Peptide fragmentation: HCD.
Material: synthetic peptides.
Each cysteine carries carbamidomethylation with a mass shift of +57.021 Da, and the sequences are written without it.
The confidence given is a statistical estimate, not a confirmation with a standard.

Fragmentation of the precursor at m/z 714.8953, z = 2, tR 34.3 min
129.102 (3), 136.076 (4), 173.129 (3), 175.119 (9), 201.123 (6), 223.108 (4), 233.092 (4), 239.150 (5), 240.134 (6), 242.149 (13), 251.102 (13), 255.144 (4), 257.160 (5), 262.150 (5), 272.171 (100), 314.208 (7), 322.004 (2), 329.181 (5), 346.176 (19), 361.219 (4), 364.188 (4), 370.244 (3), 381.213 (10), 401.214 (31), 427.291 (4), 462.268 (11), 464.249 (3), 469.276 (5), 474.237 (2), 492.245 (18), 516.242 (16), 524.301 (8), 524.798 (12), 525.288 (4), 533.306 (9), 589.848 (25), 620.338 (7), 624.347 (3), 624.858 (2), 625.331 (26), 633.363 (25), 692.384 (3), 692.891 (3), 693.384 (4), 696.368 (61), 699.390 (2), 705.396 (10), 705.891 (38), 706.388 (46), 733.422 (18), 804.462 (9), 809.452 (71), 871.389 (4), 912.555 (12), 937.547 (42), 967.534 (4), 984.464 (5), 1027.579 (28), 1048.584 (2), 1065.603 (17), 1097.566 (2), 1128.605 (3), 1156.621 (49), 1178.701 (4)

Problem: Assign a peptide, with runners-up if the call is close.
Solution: {"YSLQKLAYTVSR": "99%"}

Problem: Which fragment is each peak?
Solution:
immonium Y 136.076
int. SL-CO 173.129
y1 175.119
int. SL 201.123
a2 223.108
b2-H2O 233.092
int. LQ 242.149
b2 251.102
int. QK 257.160
y2 262.150
int. SLQ 329.181
b3-H2O 346.176
y3 361.219
b3 364.188
int. LQK 370.244
y4 462.268
a4 464.249
y8^2+ 469.276
b4-H2O 474.237
b4 492.245
y9-H2O^2+ 524.301
y9-NH3^2+ 524.798
y9^2+ 533.306
y10^2+ 589.848
b5 620.338
y5 625.331
y11^2+ 633.363
y6 696.368
p-H2O^2+ 705.891
p-NH3^2+ 706.388
b6 733.422
b7 804.462
y7 809.452
y8 937.547
y9-NH3 1048.584
y9 1065.603

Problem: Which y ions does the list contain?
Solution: y1, y2, y3, y4, y5, y6, y7, y8, y9, y10 and y11.

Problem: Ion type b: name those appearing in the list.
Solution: b2, b3, b4, b5, b6 and b7.

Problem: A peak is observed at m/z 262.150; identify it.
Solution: The peak at m/z 262.150 comes from y2, that is, the last 2 residues (SR), charge 1+.